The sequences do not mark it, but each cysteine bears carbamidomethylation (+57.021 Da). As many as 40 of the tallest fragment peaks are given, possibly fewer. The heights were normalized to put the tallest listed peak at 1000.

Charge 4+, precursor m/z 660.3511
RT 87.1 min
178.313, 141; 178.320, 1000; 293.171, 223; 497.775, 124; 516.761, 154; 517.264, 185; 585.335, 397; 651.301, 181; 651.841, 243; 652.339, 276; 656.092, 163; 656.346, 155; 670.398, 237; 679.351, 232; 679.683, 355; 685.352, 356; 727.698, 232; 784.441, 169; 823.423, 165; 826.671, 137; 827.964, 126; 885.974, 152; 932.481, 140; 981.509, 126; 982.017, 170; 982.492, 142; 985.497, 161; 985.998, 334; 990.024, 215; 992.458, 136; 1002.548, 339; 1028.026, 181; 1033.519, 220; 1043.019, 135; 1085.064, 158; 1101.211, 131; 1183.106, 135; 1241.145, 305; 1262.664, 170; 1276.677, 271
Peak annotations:
585.335  y5
293.171  y5^2
985.497  z17^2
1183.106  z21^2
497.775  b9^2
685.352  b18^3
670.398  c6
784.441  c7
827.964  c14^2
1241.145  c22^2
656.092  p-NH3^4
656.346  p-NH3^4 13C
985.998  z17^2 13C
Ranking:
1. TRLPANNQVICTLRDDSVPELAR (very likely, 90%)
Modifications: only the fixed ones
Molecular formula: C110H188N36O37S
Calculated mass: 2637.3657 Da
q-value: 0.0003
Measured neutral mass: 2637.375 Da
Residues the ladder does not order: T1-R2, L3-N6, Q8-V9, I10-R14, D15-V18, P19-A22

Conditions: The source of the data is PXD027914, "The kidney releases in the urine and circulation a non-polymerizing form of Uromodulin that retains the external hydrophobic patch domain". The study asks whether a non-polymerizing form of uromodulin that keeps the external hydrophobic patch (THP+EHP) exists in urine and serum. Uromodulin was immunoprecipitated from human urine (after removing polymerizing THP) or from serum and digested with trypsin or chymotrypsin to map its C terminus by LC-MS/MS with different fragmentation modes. Sample conditions: organism: Homo sapiens; method: Orbitrap Fusion Lumos, trypsin digest, EThcD. Digestion: trypsin. The fragments were produced by EThcD.